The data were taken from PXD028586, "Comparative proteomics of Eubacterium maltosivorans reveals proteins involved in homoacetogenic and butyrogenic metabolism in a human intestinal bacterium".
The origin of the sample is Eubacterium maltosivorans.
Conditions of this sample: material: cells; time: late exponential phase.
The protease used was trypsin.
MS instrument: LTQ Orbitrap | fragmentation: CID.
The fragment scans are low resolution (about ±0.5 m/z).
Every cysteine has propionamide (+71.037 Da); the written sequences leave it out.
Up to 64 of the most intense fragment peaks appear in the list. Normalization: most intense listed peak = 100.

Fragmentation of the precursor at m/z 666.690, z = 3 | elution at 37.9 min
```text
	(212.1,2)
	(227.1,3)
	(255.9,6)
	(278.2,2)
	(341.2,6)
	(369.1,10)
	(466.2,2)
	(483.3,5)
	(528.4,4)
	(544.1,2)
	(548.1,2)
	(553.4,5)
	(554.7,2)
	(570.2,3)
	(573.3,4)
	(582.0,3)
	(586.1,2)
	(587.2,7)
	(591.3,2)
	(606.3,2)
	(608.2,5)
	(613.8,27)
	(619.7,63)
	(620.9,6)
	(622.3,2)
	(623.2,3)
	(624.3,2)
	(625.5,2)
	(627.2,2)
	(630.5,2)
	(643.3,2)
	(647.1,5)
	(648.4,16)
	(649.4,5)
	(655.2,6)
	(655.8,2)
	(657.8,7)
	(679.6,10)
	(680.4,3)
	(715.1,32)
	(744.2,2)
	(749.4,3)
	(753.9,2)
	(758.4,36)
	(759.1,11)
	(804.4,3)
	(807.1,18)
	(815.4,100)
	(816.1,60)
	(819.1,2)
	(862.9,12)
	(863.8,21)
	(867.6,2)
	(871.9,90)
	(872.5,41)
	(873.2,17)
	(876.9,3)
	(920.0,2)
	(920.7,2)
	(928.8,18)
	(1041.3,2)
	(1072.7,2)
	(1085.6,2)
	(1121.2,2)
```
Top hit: AAILNSANAAAANTAAKPETK [0.90]
Mods: none
Bond coverage: 8 of 20
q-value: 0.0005
Organism: Eubacterium maltosivorans
Precursor neutral mass: 1997.048 Da
Order not fixed by the main ion series: N8-A9, A10-T14, A15-K21
What each peak is: 744.2 y7 | 587.2 y12(2+) | 679.6 y14(2+) | 715.1 y15(2+) | 758.4 y16(2+) | 815.4 y17(2+) | 871.9 y18(2+) | 928.8 y19(2+) | 619.7 y19(3+) | 369.1 b4 | 483.3 b5 | 570.2 b6 | 862.9 y18-18(2+)